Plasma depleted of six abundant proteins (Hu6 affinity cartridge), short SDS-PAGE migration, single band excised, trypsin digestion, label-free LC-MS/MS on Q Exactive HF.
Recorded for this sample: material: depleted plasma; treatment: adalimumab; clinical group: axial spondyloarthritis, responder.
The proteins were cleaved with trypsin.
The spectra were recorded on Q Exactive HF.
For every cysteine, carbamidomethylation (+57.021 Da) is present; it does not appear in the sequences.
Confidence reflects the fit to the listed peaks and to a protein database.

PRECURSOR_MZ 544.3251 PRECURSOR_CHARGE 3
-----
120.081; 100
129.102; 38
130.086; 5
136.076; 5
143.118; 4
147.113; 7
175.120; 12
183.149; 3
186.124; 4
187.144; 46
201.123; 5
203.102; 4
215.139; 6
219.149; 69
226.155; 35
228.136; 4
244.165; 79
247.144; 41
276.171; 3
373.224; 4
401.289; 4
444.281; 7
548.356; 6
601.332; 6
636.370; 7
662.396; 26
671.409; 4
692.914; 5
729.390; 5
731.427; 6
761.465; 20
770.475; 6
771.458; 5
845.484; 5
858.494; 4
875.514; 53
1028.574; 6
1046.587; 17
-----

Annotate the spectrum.
- 120.081: imm F
- 129.102: y1-18
- 130.086: y1-17
- 147.113: y1
- 201.123: internal VT
- 219.149: a2
- 226.155: y2-18
- 228.136: internal VQ
- 244.165: y2
- 247.144: b2
- 276.171: internal KF
- 373.224: internal PKF
- 444.281: y4
- 601.332: internal PKFEV
- 636.370: y11^2
- 671.409: y6
- 692.914: y12^2
- 729.390: internal PKFEVQ
- 770.475: y7
- 1028.574: y9-18
- 1046.587: y9

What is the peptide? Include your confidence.
FVLPKFEVQVTVPK
Reliability: near certain, 99%
Other possibilities: none in contention

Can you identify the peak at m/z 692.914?
m/z 692.914 is identified as y12^2, representing the last 12 residues (LPKFEVQVTVPK), charge 2+.

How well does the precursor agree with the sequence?
Error in ppm: +2.5 (calculated m/z 544.3237).

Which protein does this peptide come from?
Alpha-2-macroglobulin (A2M, P01023), residues 224 to 237.